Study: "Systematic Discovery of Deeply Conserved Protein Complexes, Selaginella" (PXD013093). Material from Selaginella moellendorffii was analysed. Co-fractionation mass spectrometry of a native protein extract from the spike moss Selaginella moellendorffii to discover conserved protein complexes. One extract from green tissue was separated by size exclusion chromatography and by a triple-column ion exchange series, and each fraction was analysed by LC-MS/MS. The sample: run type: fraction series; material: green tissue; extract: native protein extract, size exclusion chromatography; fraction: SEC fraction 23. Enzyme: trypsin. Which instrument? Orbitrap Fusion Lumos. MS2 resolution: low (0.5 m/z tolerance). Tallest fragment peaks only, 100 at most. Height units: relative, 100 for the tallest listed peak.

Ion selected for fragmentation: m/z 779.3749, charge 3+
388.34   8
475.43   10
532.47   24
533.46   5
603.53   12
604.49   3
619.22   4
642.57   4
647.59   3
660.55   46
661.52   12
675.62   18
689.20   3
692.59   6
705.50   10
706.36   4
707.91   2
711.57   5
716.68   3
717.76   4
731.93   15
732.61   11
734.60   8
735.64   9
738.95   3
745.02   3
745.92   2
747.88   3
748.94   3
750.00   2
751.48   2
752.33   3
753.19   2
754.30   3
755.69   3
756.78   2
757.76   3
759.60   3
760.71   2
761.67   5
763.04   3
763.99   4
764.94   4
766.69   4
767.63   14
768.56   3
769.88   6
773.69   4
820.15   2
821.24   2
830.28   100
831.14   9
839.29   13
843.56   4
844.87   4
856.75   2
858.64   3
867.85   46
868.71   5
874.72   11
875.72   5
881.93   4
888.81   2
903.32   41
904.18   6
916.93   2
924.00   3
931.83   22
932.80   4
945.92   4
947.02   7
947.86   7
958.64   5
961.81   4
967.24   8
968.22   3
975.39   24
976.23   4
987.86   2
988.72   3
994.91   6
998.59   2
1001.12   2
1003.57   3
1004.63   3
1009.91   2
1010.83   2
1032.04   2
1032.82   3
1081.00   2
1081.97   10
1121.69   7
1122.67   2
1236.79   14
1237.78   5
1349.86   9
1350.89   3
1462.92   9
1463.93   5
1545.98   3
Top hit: (ac)-AASASHEFDYDLITIGAGSGGVR - confident
PTMs: acetylation on the N-terminus
Chemical formula: C101H154N28O36
Theoretical neutral mass: 2335.1081 Da
Precursor mass error: -2.2 ppm
Explained intensity: 64%
Order taken from the database: A1-E7, T14-I15, G20-V22
Fragment assignments: 388.34 y_4+, 475.43 y_5+, 532.47 y_6+, 533.46 y_6+ isotope, 603.53 y_7+, 604.49 y_7+ isotope, 642.57 y_8-H2O+, 660.55 y_8+, 661.52 y_8+ isotope, 675.62 b_12++, 731.93 b_13++, 821.24 y_16++, 830.28 b_15-H2O++, 839.29 b_15++, 843.56 b_8+, 867.85 b_16++, 874.72 y_10+, 875.72 y_10+ isotope, 903.32 b_17++, 931.83 b_18++, 958.64 b_9+, 975.39 b_19++, 987.86 y_11+, 1081.97 b_22++, 1121.69 b_10+, 1122.67 b_10+ isotope, 1236.79 b_11+, 1237.78 b_11+ isotope, 1349.86 b_12+, 1350.89 b_12+ isotope, 1462.92 b_13+, 1463.93 b_13+ isotope